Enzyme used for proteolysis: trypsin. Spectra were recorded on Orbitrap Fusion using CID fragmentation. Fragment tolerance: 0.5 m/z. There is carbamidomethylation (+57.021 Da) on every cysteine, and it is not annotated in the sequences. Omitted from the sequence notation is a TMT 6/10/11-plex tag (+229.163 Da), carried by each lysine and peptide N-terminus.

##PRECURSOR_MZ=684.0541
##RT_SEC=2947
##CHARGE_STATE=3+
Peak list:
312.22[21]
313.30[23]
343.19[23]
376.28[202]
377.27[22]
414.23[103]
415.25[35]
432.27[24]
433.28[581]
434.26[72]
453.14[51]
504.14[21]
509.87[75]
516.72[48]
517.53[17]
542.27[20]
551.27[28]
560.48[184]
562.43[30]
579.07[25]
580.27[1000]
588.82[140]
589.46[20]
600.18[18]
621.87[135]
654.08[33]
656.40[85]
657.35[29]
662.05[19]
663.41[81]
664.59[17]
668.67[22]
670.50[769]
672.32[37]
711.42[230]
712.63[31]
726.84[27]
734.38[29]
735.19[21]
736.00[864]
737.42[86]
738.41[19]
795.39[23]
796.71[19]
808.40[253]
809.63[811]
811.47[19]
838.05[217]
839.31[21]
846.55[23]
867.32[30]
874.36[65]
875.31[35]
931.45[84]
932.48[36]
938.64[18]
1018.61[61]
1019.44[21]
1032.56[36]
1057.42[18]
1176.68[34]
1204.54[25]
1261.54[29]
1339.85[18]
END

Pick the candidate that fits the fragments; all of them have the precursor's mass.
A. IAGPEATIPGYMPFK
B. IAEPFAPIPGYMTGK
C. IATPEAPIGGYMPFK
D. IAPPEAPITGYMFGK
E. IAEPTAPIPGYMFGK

(D)
b and y ions with a match: 3 for A, 4 for B, 3 for C, 17 for D and 10 for E.

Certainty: secure
Marked peaks: 376.28 = y1, 433.28 = y2, 580.27 = y3, 711.42 = y4, 874.36 = y5, 931.45 = y6, 1032.56 = y7, 516.72 = y7++, 621.87 = y9++, 343.19 = b1, 414.23 = b2, 737.42 = b5, 808.40 = b6, 1018.61 = b8, 509.87 = b8++, 560.48 = b9++, 1176.68 = b10, 588.82 = b10++, 670.50 = b11++, 736.00 = b12++, 809.63 = b13++, 838.05 = b14++, 551.27 = b9-H2O++, 726.84 = b12-H2O++, 377.27 = y1 isotope, 434.26 = y2 isotope, 738.41 = b5 isotope, 875.31 = y5 isotope, 932.48 = y6 isotope, 1019.44 = b8 isotope